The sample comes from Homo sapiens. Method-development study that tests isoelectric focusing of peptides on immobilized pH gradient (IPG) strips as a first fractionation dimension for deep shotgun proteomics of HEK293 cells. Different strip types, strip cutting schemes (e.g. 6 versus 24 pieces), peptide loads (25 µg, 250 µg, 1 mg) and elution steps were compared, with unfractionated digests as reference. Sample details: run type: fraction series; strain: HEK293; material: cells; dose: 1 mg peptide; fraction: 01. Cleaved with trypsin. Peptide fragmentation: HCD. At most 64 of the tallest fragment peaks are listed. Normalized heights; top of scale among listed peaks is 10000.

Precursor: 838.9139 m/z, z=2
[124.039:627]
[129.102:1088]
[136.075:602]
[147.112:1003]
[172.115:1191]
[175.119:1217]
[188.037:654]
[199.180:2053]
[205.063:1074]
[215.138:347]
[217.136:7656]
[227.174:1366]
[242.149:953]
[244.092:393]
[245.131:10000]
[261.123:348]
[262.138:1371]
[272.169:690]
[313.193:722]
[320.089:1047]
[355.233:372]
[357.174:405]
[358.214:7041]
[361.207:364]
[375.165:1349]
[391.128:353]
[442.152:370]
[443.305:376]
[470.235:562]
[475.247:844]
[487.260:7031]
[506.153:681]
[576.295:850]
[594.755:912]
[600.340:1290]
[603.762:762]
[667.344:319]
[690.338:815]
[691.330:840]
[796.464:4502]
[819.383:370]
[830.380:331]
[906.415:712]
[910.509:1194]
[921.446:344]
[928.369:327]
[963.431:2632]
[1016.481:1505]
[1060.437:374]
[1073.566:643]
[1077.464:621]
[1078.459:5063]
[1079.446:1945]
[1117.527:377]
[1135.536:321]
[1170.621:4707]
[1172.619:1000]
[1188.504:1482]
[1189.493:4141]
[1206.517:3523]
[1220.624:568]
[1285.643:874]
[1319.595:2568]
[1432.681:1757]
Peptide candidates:
#1 MILIQDGSQ[Deamidated]NTNVDK [0.65]
#2 MILIQDGSQN[Deamidated]TNVDK [0.25]
The doubt is over which residue is modified.
Species: Homo sapiens
Precursor neutral mass: 1675.813 Da
Peak labels (top candidate):
129.102  y1-H2O
147.112  y1
199.180  int(IL-CO)
217.136  a2
227.174  int(IL)
242.149  int(IQ)
244.092  int(QD)
245.131  b2
262.138  y2
355.233  int(LIQ)
357.174  int(IQD)
358.214  b3
361.207  y3
475.247  y4
576.295  y5
594.755  y11-H2O++
603.762  y11++
690.338  y6
819.383  y7
906.415  y8
963.431  y9
1078.459  y10
1188.504  y11-H2O
1189.493  y11-NH3
1206.517  y11
1319.595  y12
1432.681  y13
Probable co-eluting peptide: GM[Oxidation]DADPYNPVLPTNR, charge 2, m/z 838.39; its peaks: y1 175.119, b2 205.063, b3 320.089, b4 391.128, y4 487.260, b5 506.153, y5 600.340, y7 796.464, y8 910.509, y9 1073.566, y10 1170.621, y11 1285.643